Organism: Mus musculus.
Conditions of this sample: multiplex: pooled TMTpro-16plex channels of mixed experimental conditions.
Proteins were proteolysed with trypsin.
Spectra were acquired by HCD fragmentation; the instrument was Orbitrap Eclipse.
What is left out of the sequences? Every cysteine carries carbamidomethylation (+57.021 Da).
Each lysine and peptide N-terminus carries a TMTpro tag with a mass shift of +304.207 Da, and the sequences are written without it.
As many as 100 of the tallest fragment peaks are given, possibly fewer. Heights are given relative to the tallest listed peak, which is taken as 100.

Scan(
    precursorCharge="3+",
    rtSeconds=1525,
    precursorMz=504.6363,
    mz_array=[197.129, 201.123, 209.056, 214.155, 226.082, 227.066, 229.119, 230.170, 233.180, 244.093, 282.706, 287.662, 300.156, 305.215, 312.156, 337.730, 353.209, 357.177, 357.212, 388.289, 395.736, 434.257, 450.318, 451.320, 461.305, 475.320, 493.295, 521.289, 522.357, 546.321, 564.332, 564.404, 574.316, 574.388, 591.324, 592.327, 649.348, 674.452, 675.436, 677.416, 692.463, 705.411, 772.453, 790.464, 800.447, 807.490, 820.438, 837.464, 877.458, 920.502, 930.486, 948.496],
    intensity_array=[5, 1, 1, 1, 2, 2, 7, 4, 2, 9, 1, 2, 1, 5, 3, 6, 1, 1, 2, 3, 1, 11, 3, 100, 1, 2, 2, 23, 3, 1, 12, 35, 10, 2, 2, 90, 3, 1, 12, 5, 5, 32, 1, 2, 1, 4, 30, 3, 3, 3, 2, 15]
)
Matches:
#1 ESALDQLK [near certain]
Modified residues: only the fixed ones | Calculated mass: 1510.8852 Da | Bonds covered: 7 of 7 | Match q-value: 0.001 | Observed mass: 1510.887 Da | Specificity: one end was not made by the enzyme | Residues whose order the peaks leave open: none
Peak assignments:
201.123	LD-CO internal
229.119	LD internal
244.093	DQ internal
282.706	y2 2+
300.156	ALD internal
305.215	tag ion
357.177	LDQ internal
395.736	y4-NH3 2+
434.257	b1
451.320	y1
493.295	a2
521.289	b2
564.332	a3
564.404	y2
574.316	b3-H2O
592.327	b3
674.452	y3-H2O
675.436	y3-NH3
677.416	a4
692.463	y3
705.411	b4
790.464	y4-NH3
807.490	y4
820.438	b5
920.502	a6
930.486	b6-H2O
948.496	b6